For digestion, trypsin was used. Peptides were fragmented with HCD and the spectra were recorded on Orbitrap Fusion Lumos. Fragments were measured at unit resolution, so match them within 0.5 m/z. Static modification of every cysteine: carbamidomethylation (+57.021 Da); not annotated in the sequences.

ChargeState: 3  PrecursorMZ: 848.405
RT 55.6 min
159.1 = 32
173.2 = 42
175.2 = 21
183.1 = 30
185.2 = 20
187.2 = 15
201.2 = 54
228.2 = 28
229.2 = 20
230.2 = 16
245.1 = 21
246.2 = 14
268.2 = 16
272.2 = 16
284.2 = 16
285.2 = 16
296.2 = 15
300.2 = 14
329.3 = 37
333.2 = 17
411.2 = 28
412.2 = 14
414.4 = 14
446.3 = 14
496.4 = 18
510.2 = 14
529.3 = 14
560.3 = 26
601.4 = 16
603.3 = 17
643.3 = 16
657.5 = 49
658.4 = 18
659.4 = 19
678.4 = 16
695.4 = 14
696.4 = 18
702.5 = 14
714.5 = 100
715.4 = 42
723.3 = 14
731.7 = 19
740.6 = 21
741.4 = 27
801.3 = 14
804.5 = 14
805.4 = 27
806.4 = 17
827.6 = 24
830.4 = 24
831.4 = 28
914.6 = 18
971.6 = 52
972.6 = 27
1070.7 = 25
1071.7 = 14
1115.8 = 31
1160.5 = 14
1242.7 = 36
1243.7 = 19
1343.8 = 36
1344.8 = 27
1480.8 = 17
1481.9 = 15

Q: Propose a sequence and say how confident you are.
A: EAIDEDGWFHTGDVGSIGPNGTLR, 0.99

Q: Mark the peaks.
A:
y7+ 714.5
b2+ 201.2
y10+ 971.6
y6+ 657.5
a2+ 173.2
y7+ isotope 715.4
y6++ 329.3
y13+ 1242.7
y14+ 1343.8
imm W 159.1
y21++ 1115.8
b2-H2O+ 183.1
b4-H2O+ 411.2
y14+ isotope 1344.8
y10+ isotope 972.6
y16-H2O++ or y23+++ 805.4
y5+ 560.3
y11+ 1070.7
y8+ 827.6
y1+ 175.2
y13+ isotope 1243.7
y7-H2O+ 696.4
y6+ isotope 658.4
y9+ 914.6
y15+ 1480.8
b3-H2O+ 296.2
y15+ isotope 1481.9
y4+ 446.3
y11+ isotope 1071.7
y8++ 414.4

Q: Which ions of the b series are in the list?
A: b2.

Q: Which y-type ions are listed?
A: y1, y4, y5, y6, y7, y8, y9, y10, y11, y13, y14, y15 and y21.

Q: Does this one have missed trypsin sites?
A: Count: 0.